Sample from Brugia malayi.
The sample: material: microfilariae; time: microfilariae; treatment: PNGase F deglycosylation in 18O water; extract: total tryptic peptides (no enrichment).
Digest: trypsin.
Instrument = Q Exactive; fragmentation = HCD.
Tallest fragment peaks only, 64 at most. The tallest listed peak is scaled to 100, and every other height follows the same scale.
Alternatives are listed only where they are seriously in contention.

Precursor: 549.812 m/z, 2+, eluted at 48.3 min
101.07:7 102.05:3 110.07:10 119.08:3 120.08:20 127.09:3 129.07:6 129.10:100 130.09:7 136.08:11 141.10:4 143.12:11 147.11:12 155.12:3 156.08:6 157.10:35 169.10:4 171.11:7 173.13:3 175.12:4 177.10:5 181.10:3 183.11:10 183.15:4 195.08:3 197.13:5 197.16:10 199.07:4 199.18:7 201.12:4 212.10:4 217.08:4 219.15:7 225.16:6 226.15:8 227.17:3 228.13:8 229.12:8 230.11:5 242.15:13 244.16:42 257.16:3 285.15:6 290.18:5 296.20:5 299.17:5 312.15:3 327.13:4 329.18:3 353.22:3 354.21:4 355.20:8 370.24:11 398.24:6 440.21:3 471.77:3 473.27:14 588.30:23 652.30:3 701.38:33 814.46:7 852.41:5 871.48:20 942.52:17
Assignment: GVAGLIDTQPK, high, 99%
Modified residues: none
Molecular formula: C48H83N13O16
Explained intensity: 73%
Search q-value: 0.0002
Residues whose order the peaks leave open: G1-V2, T8-Q9
What each peak is:
101.07,imm. Q
129.07,int AG
129.10,a2
130.09,y1-NH3
143.12,int VA-CO
147.11,y1
157.10,b2
171.11,int VA
199.07,int DT-H2O
199.18,int LI-CO
201.12,int ID-CO
212.10,int TQ-H2O
217.08,int DT
226.15,y2-H2O
227.17,int LI
228.13,b3
229.12,int ID
230.11,int TQ
242.15,int AGL
244.16,y2
257.16,a4
285.15,b4
354.21,y3-H2O
355.20,y3-NH3
370.24,a5
398.24,b5
471.77,y9^2
473.27,y4
588.30,y5
701.38,y6
814.46,y7
871.48,y8
942.52,y9